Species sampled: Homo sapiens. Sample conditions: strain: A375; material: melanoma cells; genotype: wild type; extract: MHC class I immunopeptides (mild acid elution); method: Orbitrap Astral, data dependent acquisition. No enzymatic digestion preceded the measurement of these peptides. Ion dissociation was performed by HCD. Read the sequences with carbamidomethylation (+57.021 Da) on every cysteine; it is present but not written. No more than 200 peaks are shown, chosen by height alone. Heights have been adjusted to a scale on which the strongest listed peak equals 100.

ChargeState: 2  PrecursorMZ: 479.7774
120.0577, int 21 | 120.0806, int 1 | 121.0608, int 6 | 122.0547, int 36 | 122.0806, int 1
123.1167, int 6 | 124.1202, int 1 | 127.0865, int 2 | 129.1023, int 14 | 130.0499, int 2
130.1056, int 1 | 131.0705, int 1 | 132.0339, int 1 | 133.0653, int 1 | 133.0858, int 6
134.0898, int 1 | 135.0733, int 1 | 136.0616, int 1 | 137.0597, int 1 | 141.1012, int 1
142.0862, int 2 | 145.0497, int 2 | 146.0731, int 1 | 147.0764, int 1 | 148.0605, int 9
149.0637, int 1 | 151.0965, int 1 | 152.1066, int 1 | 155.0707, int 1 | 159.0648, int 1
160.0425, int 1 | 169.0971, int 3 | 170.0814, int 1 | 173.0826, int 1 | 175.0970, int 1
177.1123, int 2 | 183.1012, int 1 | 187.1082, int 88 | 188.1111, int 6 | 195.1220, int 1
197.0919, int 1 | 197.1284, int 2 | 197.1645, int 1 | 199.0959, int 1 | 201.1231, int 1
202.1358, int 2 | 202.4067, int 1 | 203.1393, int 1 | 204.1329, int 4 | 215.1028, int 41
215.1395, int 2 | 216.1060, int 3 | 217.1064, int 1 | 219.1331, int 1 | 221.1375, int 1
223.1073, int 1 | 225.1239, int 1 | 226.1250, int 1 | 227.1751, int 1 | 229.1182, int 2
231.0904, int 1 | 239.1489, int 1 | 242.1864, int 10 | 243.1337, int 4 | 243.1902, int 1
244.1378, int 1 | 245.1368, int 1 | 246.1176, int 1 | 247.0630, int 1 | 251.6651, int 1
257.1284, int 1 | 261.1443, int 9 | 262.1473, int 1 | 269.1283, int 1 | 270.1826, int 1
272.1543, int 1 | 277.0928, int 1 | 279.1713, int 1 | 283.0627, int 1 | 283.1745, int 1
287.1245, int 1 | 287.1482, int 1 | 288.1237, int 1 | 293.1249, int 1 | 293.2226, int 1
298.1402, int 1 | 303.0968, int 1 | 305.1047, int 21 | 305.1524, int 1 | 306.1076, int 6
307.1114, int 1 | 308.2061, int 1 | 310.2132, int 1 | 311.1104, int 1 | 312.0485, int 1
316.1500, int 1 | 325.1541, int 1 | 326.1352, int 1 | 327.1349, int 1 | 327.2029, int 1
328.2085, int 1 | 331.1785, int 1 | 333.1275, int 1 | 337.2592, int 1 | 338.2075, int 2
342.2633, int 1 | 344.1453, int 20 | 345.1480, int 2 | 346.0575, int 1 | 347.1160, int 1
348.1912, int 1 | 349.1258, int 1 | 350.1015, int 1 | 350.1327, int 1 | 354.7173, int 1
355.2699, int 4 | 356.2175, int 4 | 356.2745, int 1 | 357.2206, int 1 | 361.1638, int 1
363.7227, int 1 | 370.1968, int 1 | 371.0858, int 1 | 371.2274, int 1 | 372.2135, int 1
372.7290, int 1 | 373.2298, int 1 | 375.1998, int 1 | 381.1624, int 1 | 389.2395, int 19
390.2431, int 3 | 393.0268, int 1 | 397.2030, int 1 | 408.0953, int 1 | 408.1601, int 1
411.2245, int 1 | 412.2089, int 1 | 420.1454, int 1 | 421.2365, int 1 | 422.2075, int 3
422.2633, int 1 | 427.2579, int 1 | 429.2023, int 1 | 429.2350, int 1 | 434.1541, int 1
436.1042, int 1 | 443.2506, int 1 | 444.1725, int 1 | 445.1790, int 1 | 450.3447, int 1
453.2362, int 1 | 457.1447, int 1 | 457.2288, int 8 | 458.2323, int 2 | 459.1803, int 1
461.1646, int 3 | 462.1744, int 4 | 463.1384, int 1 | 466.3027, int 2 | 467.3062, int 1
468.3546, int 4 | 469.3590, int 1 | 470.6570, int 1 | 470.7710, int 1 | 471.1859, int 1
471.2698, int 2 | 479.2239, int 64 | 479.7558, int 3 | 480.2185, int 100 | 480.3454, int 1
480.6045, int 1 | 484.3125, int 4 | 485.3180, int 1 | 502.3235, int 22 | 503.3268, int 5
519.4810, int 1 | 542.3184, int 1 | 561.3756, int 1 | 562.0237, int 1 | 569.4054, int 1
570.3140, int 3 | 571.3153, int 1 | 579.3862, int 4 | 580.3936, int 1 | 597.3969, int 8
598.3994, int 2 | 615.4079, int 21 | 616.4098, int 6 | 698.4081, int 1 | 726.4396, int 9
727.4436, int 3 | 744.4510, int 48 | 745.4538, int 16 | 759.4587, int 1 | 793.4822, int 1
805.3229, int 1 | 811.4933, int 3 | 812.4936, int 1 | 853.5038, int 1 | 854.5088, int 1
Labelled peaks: 130.0499 (y1-H2O) | 148.0605 (y1) | 149.0637 (y1 iso1) | 187.1082 (a2) | 188.1111 (a2 iso1) | 197.0919 (b2-H2O) | 201.1231 (internal VE-CO) | 215.1028 (b2) | 216.1060 (b2 iso1) | 227.1751 (internal LL) | 229.1182 (internal VE) | 242.1864 (internal LK) | 243.1337 (y2-H2O) | 243.1902 (internal LK iso1) | 244.1378 (y2-H2O iso1) | 251.6651 (y4++) | 261.1443 (y2) | 262.1473 (y2 iso1) | 308.2061 (y5++) | 316.1500 (a3) | 326.1352 (b3-H2O) | 327.1349 (b3-H2O iso1) | 338.2075 (internal ELL-H2O) | 344.1453 (b3) | 345.1480 (b3 iso1) | 355.2699 (internal LLK) | 356.2175 (internal ELL) | 356.2745 (internal LLK iso1) | 357.2206 (internal ELL iso1) | 363.7227 (y6-H2O++) | 371.2274 (y3-H2O) | 372.2135 (y3-NH3) | 372.7290 (y6++) | 373.2298 (y6++ iso1) | 389.2395 (y3) | 390.2431 (y3 iso1) | 422.2633 (y7++) | 429.2350 (a4) | 457.2288 (b4) | 458.2323 (b4 iso1) | 468.3546 (internal LLKL) | 469.3590 (internal LLKL iso1) | 470.7710 (parent-H2O++) | 484.3125 (y4-H2O) | 485.3180 (y4-H2O iso1) | 502.3235 (y4) | 503.3268 (y4 iso1) | 542.3184 (a5) | 570.3140 (b5) | 571.3153 (b5 iso1) | 597.3969 (y5-H2O) | 598.3994 (y5-H2O iso1) | 615.4079 (y5) | 616.4098 (y5 iso1) | 698.4081 (b6) | 726.4396 (y6-H2O) | 727.4436 (y6-H2O iso1) | 744.4510 (y6) | 745.4538 (y6 iso1) | 793.4822 (b7-H2O) | 811.4933 (b7) | 812.4936 (b7 iso1)
Suggested sequence: DVELLKLE, very strong, 99%
Chemical formula: C43H75N9O15
Calculated monoisotopic mass: 957.5383 Da
Precursor mass error: +2.1 ppm
Backbone bonds with an ion: 7 of 7
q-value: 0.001
Residues the ladder does not order: none